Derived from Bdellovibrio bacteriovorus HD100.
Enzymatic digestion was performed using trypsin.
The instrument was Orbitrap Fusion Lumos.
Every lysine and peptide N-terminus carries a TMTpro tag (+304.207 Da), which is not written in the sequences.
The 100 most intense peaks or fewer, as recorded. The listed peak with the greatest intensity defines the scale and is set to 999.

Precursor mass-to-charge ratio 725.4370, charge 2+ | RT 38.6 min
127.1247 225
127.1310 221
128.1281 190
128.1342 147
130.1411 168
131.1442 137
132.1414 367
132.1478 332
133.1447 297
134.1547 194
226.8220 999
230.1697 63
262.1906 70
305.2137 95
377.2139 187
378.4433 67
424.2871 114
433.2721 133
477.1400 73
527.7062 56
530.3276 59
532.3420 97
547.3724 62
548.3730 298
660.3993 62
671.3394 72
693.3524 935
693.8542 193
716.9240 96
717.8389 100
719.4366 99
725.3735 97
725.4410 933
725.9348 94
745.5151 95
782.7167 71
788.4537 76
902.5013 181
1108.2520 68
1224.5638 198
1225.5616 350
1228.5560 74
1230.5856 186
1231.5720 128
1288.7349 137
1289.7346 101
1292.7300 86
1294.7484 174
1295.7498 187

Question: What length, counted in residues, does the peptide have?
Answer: Residues: 9.

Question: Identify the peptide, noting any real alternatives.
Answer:
  QVGAAGNPK (99%)

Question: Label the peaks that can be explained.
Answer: y2 at 548.3730, y4 at 719.4366, b1 at 433.2721, b2 at 532.3420, b4 at 660.3993, b6 at 788.4537, b7 at 902.5013, prec-NH3^2 at 716.9240, prec^2 at 725.4410, whole tag at 305.2137, reporter ion at 127.1247, reporter ion at 127.1310, reporter ion at 128.1281, reporter ion at 128.1342, reporter ion at 130.1411, reporter ion at 131.1442, reporter ion at 132.1414, reporter ion at 132.1478, reporter ion at 133.1447, reporter ion at 134.1547

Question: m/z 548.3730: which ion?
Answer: m/z 548.3730 corresponds to y2, i.e. the last 2 residues (PK), charge 1+.

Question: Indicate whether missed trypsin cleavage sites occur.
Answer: None were missed.

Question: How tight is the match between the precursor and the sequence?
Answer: The m/z calculates to 725.4371, so the error is -0.1 ppm.